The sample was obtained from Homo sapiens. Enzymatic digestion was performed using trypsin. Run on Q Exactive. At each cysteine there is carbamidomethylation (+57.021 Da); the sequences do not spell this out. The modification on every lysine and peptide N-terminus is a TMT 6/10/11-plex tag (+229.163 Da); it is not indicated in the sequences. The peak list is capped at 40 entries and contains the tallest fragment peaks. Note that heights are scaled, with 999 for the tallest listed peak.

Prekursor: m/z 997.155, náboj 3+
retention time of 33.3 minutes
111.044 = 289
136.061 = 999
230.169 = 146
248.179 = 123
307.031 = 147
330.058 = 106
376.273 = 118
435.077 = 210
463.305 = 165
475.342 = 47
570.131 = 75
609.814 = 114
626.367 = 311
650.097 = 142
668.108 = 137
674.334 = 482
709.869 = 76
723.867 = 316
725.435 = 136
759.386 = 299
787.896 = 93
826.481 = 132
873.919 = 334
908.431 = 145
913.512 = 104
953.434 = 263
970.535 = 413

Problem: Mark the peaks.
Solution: 376.27: y1 +K | 463.31: y2 +S | 626.37: y3 +Y | 725.44: y4 +V | 826.48: y5 +T | 913.51: y6 +S | 970.54: y7 +G | 609.81: b6++ | 674.33: b7++ +E | 723.87: b8++ +V | 759.39: b9++ +A | 787.90: b10++ +G | 873.92: b12++ +GD | 230.17: intact tag

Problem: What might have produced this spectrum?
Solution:
- DKEEEEEVAGGDCIGSTVYSK (0.99)

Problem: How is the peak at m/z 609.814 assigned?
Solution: m/z 609.814 is labelled b6++, which refers to the first 6 residues (DKEEEE), charge 2+.

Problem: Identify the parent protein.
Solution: Protein SAAL1 (SAAL1, Q96ER3), residues 13 to 33.

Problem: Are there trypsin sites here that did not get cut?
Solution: No cut occurred after K2, so the count is 1.

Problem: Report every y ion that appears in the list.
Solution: y1, y2, y3, y4, y5, y6 and y7.